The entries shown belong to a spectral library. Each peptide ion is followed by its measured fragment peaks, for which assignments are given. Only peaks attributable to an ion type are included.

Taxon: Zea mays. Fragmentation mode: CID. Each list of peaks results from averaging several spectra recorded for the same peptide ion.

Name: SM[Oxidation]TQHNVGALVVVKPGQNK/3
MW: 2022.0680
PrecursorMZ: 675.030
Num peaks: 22
435.257 15 y8^2
436.184 11 b8^2
471.701 22 b9^2
484.789 19 y9^2
526.254 16 y5-NH3
528.242 26 b10^2
543.280 100 y5
577.776 18 b11^2
653.685 33 precursor-CH4SO^3
669.016 12 precursor-H2O^3
671.373 50 y6
715.274 11 b6
770.440 73 y7
780.441 15 y15^2
814.343 9 b7
852.477 14 y8-NH3
869.508 79 y8
871.365 14 b8
942.396 61 b9
968.577 34 y9
1055.478 41 b10
1154.555 20 b11
Posterior probability: 99%

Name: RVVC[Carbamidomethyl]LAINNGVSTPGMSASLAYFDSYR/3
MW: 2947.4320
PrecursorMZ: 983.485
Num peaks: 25
549.291 47 b10^2
598.824 44 b11^2
628.352 17 b5
633.331 27 b12-H2O^2
683.856 65 b13-H2O^2
687.300 29 y5
692.861 22 b13^2
699.386 22 b6
769.897 14 b15^2
782.846 100 y14^2
812.470 31 b7
833.371 25 y15^2
850.361 57 y6
914.451 20 b18^2
921.399 45 y7
926.507 19 b8
957.965 16 b19^2
977.799 24 precursor-NH3^3
1034.482 12 y8
1050.032 19 b21^2
1097.576 18 b10
1121.513 23 y9
1196.638 17 b11
1384.719 19 b13
1564.693 15 y14
Posterior probability: 99%

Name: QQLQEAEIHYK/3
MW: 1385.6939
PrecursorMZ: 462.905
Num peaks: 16
310.170 26 y2
336.167 19 y5-H2O^2
370.200 27 b3
380.193 27 internal-EIH
429.212 18 y3-H2O
447.232 33 y3
480.244 33 b4-H2O
498.257 29 b4
500.736 51 y8-NH3^2
560.309 65 y4
565.784 29 y9^2
689.352 35 y5
742.375 33 y6-H2O
760.390 90 y6
889.425 100 y7
922.467 20 b8-H2O
Posterior probability: 99%

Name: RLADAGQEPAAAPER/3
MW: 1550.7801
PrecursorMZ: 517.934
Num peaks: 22
102.057 3 immonium E
129.068 3 internal-AG
141.103 3 internal-PA-CO
169.102 2 internal-PA
240.142 3 internal-PAA
292.661 3 b6^2
341.230 5 b3
356.200 35 y7^2
356.696 9 b7^2
384.184 5 y3-NH3
401.220 18 y3
456.261 18 b4
472.260 18 y4
527.298 38 b5
543.287 17 y5
584.323 27 b6
614.329 23 y6
711.388 100 y7
712.382 67 b7
713.397 3 b7+i
841.431 90 b8
991.492 3 b10-H2O
Posterior probability: 99%